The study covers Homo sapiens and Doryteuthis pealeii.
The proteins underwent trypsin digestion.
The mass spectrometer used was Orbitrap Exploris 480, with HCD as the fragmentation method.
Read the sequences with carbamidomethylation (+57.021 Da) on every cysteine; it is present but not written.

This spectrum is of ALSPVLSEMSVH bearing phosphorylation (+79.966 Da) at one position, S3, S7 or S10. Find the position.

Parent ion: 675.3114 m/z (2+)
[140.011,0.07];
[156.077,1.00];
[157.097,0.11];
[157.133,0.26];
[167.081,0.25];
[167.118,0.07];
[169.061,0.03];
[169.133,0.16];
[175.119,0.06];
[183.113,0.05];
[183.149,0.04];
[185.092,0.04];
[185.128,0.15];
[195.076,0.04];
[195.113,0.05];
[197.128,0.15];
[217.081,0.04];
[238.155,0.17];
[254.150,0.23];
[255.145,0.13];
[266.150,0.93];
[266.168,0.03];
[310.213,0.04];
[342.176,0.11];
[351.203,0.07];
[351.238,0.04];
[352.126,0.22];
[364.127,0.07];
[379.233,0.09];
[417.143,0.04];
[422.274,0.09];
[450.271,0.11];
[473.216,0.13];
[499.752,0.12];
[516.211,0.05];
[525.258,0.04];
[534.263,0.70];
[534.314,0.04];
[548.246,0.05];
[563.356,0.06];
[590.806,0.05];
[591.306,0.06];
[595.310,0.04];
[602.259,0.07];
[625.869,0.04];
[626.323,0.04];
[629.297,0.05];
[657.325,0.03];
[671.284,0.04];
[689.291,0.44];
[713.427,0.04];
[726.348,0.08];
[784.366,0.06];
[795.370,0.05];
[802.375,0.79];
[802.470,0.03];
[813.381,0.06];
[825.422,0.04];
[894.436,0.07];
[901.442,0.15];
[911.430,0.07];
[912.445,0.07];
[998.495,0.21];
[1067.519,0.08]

The modification is on S3: ALS(ph)PVLSEMSVH. Putting the modification on S3 matches b3 at 352.126, y6 at 689.291 and y7 at 802.375; putting it on S7 does not. With the modification on S3 there is a fit to b3 at 352.126, y6 at 689.291 and y7 at 802.375; with it on S10 there is not.

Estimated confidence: 99%
Peak labels:
156.08 y1
802.38 y7
534.26 y10-H3PO4 2+
689.29 y6
157.13 a2
254.15 b3-H3PO4
352.13 b3
998.50 y9
169.13 internal-PV-CO
185.13 b2
901.44 y8
197.13 internal-PV
473.22 y4
255.15 y2
499.75 y9 2+
342.18 y3
450.27 b5-H3PO4
1067.52 y10-H3PO4
602.26 y5
351.20 b4-H3PO4
167.12 b2-H2O
364.13 internal-S(ph)PV
591.31 y11-H3PO4 2+ M+1
784.37 y7-H2O
563.36 b6-H3PO4
548.25 b5
590.81 y11-H3PO4 2+
217.08 internal-SE
671.28 y6-H2O
626.32 p-H3PO4 2+
310.21 internal-PVL
657.33 internal-PVLSEM